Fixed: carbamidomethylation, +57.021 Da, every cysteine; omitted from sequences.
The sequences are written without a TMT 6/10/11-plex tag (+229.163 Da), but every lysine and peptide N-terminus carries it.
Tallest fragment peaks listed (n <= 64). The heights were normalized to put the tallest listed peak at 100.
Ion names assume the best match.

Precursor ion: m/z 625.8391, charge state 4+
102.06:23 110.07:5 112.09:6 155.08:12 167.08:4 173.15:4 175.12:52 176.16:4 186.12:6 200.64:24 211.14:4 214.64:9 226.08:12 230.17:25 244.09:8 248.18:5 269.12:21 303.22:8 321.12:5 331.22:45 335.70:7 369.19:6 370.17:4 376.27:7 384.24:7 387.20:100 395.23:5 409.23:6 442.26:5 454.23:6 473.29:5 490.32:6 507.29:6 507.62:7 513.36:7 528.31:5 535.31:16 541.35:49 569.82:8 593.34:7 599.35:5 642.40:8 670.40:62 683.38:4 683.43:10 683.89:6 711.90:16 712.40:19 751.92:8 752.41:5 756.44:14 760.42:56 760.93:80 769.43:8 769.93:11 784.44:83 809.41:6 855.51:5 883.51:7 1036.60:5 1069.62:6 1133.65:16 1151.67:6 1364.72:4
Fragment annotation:
387.20 y3
784.44 b5
760.93 y12-H3PO4 2+ isotope
670.40 b4
760.42 y12-H3PO4 2+
175.12 y1
541.35 b3
331.22 b1
230.17 whole tag
102.06 Imm-E
269.12 int PGN
712.40 y11-H3PO4 2+ isotope
535.31 y7 2+
711.90 y11-H3PO4 2+
756.44 a5
155.08 int PG
226.08 int EN-H2O
244.09 int EN
642.40 a4
569.82 y8-H3PO4 2+
303.22 a1
513.36 a3
883.51 b6
112.09 Imm-R-NH3
369.19 y3-H2O
809.41 y12 2+
1069.62 y7
683.89 y10-H3PO4 2+ isotope
454.23 int PLEN
855.51 a6
473.29 int KD
370.17 y3-NH3
211.14 int PL
683.38 y10-H3PO4 2+
Assignment: TPLENVPGNLS(+79.97)PIKDPDR (confidence 99%)
Elemental formula: C101[13C]8H181N26[15N]2O36P
Theoretical neutral mass: 2499.3140 Da
Share of listed intensity explained: 79%
Backbone bonds with an ion: 8 of 17
Species: Mus musculus
Observed mass: 2499.327 Da
Order not shown by the fragments: P2-L3, P7-S11, P12-D15, P16-D17

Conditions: Sampled organism(s): Mus musculus. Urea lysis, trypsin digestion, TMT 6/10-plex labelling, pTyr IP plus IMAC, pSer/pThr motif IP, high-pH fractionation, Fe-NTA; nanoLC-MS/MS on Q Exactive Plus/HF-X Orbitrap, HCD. The sample: method: TMT labelled, phosphopeptide enrichment, LC-MS/MS. The proteins underwent trypsin digestion. Fragmentation type: HCD.